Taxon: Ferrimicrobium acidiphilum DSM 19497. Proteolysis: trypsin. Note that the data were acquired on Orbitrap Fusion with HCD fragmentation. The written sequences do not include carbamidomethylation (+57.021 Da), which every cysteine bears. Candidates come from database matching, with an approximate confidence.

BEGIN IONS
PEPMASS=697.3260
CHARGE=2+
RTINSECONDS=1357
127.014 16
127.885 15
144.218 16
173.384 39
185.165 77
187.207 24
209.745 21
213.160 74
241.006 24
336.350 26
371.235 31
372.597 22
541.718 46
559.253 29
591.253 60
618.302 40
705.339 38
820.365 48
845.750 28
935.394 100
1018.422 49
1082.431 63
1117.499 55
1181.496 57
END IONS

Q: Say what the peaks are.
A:
618.302,y5+
705.339,y6+
820.365,y7+
935.394,y8+
1082.431,y9+
541.718,y9++
1181.496,y10+
591.253,y10++
213.160,b2+
1117.499,y10-CH4SO+
559.253,y10-CH4SO++
185.165,a2+

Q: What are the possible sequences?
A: VIVM(+15.99)DDSSCPVR, 99%